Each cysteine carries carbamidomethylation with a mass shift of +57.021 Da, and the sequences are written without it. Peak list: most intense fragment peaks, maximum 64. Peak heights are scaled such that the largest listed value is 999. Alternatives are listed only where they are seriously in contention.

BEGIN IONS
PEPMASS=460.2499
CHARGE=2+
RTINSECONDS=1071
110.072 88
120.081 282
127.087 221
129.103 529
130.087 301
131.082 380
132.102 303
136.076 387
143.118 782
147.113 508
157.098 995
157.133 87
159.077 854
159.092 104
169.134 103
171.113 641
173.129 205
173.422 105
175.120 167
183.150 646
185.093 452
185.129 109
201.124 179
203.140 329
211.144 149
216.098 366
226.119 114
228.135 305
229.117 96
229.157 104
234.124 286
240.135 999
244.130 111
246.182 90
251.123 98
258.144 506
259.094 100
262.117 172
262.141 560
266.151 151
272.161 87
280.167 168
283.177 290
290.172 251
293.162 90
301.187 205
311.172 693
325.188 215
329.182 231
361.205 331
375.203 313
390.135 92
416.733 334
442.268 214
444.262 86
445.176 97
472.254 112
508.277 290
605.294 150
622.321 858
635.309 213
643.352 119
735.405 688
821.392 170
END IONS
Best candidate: SPINFVDK (0.99)
PTMs: none | Precursor mass error: +4.5 ppm | Intensity explained: 37% | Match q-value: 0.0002 | Neutral mass: 918.485 Da
Fragment matches: 120.081 immonium F; 129.103 y1-H2O; 130.087 y1-NH3; 147.113 y1; 157.098 a2; 185.093 b2; 244.130 y2-H2O; 262.141 y2; 280.167 b3-H2O; 325.188 internal PIN; 361.205 y3; 375.203 internal INF; 416.733 y7(2+); 472.254 internal PINF; 508.277 y4; 605.294 y5-NH3; 622.321 y5; 735.405 y6

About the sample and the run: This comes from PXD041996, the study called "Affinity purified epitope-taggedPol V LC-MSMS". This sample is of Arabidopsis thaliana origin. Sample details: strain: T87 cell line; material: cultured cells; genotype: stably expressing 3xFLAG-10xHis-NRPE1 and GFP; extract: anti-FLAG affinity purified Pol V complex; medium: JPL3 medium. Digestion enzyme: trypsin. MS2 spectra: HCD, acquired on Q Exactive.